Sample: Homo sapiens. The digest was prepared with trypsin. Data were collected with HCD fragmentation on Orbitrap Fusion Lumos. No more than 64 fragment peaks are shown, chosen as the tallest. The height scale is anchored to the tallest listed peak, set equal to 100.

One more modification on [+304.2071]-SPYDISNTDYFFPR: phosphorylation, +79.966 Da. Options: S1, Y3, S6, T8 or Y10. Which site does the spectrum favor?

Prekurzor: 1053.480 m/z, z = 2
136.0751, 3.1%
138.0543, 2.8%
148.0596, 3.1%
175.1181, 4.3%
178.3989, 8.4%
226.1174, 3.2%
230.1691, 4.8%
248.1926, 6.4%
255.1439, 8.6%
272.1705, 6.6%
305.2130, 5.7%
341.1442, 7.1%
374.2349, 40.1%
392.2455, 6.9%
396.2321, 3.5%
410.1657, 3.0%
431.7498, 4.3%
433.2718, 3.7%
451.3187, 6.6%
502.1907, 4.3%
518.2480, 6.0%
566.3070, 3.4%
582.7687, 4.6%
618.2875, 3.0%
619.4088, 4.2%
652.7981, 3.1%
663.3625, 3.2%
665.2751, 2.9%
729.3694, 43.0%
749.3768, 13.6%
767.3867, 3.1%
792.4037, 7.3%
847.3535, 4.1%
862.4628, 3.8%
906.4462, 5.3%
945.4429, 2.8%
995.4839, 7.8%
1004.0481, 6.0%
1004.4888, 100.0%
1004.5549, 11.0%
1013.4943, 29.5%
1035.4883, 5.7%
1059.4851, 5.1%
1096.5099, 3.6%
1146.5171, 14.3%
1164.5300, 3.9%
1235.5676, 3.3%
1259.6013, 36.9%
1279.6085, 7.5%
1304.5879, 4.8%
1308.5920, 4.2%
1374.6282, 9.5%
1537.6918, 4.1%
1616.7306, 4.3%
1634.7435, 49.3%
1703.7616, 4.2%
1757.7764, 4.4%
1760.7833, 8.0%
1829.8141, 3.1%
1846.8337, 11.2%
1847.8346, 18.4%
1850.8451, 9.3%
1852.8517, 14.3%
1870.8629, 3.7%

Localization to S1 is in line with y12 at 1537.6918 and y13 at 1634.7435; localization to Y3 is not. S1, not S6, is consistent with y9 at 1146.5171, y10 at 1259.6013 and y13 at 1634.7435. Judged by y9 at 1146.5171, y10 at 1259.6013 and y13 at 1634.7435, the fit is to S1 and not to T8. The site turns out to be S1: [+304.2071]-S[+79.9663]PYDISNTDYFFPR.

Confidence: secure
Peak identities: 136.08 is imm(Y); 175.12 is y1; 255.14 is y2-NH3; 272.17 is y2; 305.21 is cleaved tag; 566.31 is y4; 729.37 is y5; 749.38 is b4-H3PO4; 847.35 is b4; 862.46 is b5-H3PO4; 945.44 is y7; 1004.49 is prec-H3PO4++; 1059.49 is y8; 1146.52 is y9; 1259.60 is y10; 1279.61 is b9-H3PO4; 1374.63 is y11; 1537.69 is y12; 1616.73 is y13-H2O; 1634.74 is y13